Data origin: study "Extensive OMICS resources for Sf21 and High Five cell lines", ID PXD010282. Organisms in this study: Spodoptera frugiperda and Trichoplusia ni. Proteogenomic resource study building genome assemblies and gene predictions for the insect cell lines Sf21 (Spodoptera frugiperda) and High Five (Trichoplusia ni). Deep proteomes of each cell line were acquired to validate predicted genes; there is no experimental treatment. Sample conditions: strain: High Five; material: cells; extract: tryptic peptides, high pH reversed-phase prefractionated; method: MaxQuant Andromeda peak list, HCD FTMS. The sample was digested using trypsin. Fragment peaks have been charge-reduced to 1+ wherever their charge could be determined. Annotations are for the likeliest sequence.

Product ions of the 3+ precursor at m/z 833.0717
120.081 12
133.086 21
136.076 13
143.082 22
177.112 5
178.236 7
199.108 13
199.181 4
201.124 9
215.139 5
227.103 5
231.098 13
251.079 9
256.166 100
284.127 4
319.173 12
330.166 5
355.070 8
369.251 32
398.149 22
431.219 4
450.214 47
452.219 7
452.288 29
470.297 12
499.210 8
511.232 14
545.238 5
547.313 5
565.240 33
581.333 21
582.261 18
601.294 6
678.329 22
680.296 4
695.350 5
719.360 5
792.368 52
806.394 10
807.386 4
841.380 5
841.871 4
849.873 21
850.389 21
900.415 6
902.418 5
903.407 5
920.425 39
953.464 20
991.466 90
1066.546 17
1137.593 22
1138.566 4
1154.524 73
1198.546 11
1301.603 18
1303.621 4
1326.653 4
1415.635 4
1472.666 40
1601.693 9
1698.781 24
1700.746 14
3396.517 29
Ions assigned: 319.173 (y3 +GSR); 450.214 (y4 +M); 565.240 (y5 +D); 678.329 (y6 +I); 792.368 (y7 +N); 920.425 (y8 +Q); 991.466 (y9 +A); 1154.524 (y10 +Y); 1301.603 (y11 +F); 1415.635 (y12 +N); 1472.666 (y13 +G); 1601.693 (y14 +E); 1698.781 (y15 +P); 849.873 (y15^2); 900.415 (y16^2 +T); 143.082 (b1 +[Carbamyl]-V); 256.166 (b2 +I); 369.251 (b3 +I); 470.297 (b4 +T); 902.418 (y8-H2O); 903.407 (y8-NH3); 841.380 (y15-NH3^2); 452.288 (b4-H2O); 581.333 (b5-H2O); 1326.653 (b12-NH3); 199.108 (internal TP); 201.124 (internal VT); 215.139 (internal IT); 227.103 (internal PE); 231.098 (internal TE); 284.127 (internal PEG); 330.166 (internal TEV); 545.238 (internal PEGNF); 120.081 (F immonium); 136.076 (Y immonium)
Ranking:
* [Carbamyl]-VIITEVTPEGNFYAQNIDMGSR, high, 85%
Modified residues: carbamylation on the N-terminus; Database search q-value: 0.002; Measured neutral mass: 2496.193 Da